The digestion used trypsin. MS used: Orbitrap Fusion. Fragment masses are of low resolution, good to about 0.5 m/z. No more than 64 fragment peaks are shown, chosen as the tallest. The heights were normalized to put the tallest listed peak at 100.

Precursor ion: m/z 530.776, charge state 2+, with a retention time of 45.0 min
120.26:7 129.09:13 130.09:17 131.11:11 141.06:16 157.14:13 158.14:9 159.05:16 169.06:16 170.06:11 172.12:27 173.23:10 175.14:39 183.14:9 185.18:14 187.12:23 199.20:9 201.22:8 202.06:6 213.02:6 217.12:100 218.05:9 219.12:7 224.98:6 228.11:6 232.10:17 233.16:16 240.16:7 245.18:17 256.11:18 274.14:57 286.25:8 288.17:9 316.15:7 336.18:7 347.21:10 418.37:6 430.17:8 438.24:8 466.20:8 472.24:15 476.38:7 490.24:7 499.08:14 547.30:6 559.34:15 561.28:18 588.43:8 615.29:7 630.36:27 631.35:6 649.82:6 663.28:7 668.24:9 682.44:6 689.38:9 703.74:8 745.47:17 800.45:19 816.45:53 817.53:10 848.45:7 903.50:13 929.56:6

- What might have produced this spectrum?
  MIADAGIDVR (0.99)

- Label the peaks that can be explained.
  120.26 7 unassigned
129.09 13 unassigned
130.09 17 unassigned
131.11 11 unassigned
141.06 16 unassigned
157.14 13 y1-18
158.14 9 unassigned
159.05 16 unassigned
169.06 16 unassigned
170.06 11 unassigned
172.12 27 unassigned
173.23 10 unassigned
175.14 39 y1
183.14 9 unassigned
185.18 14 unassigned
187.12 23 unassigned
199.20 9 unassigned
201.22 8 unassigned
202.06 6 unassigned
213.02 6 unassigned
217.12 100 a2
218.05 9 unassigned
219.12 7 unassigned
224.98 6 unassigned
228.11 6 b2-17
232.10 17 unassigned
233.16 16 unassigned
240.16 7 unassigned
245.18 17 b2
256.11 18 y2-18
274.14 57 y2
286.25 8 unassigned
288.17 9 a3
316.15 7 b3
336.18 7 unassigned
347.21 10 unassigned
418.37 6 unassigned
430.17 8 unassigned
438.24 8 unassigned
466.20 8 unassigned
472.24 15 unassigned
476.38 7 unassigned
490.24 7 unassigned
499.08 14 unassigned
547.30 6 unassigned
559.34 15 y5
561.28 18 unassigned
588.43 8 unassigned
615.29 7 unassigned
630.36 27 y6
631.35 6 y6 isotope
649.82 6 unassigned
663.28 7 unassigned
668.24 9 unassigned
682.44 6 unassigned
689.38 9 unassigned
703.74 8 unassigned
745.47 17 y7
800.45 19 unassigned
816.45 53 y8
817.53 10 y8 isotope
848.45 7 unassigned
903.50 13 unassigned
929.56 6 y9

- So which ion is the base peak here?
  m/z 217.12 represents a2, namely the first 2 residues (MI), charge 1+, minus CO.

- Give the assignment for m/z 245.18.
  m/z 245.18 is labelled b2, which refers to the first 2 residues (MI), charge 1+.

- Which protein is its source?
  arsenate reductase (glutathione/glutaredoxin) (MSMEI_5279, I7GE44), residues 48 to 57.